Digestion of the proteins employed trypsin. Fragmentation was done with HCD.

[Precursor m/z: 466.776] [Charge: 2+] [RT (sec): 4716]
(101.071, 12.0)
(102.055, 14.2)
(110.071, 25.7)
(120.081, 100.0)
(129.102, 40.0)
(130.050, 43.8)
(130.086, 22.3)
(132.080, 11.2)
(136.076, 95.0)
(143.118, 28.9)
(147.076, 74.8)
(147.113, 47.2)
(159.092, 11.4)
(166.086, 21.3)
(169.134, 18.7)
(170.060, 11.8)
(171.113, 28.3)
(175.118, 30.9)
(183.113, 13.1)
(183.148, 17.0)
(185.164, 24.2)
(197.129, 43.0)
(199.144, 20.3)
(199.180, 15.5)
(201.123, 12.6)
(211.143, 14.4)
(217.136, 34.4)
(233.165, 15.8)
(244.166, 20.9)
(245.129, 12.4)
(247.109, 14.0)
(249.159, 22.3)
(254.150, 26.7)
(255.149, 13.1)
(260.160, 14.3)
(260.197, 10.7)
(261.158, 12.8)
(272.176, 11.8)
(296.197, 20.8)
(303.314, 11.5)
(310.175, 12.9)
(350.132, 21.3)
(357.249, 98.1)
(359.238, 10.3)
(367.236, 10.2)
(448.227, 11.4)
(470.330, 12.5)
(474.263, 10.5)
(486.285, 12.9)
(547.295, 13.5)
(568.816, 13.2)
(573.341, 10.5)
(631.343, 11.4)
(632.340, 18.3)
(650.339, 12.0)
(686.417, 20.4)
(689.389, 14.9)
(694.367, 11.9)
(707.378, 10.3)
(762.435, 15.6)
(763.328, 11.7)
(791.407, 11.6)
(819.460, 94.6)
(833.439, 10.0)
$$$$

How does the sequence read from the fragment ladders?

Neutral mass 931.537 Da (precursor m/z 466.776, 2+).

y series, C-terminal end first, starting from the mass of water plus a proton (19.018):
y1 147.113: +128.095 = K
y2 260.197: +113.084 = L/I
y3 357.249: +97.052 = P
y4 470.330: +113.081 = L/I
y6 762.435: +292.105 = possibly E + Y
y7 819.460: +57.025 = G
MH+ exceeds the last y ion by 113.08, corresponding to L/I

What the steps support is LG[gap 292.105]LPLK; they leave the rest open. I and L are not distinguished.

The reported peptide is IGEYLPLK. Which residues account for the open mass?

292.105 Da is EY, whose residues add up to 292.106.
Peptide mass: 931.538 Da (calculated).

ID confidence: 0.99
Explained peaks:
147.11: y(1)
260.20: y(2)
357.25: y(3)
470.33: y(4)
762.44: y(6)
819.46: y(7)
171.11: b(2)
129.10: y(1)-H2O
130.09: y(1)-NH3
143.12: a(2)
350.13: int(GEY)
102.06: Imm-E
136.08: Imm-Y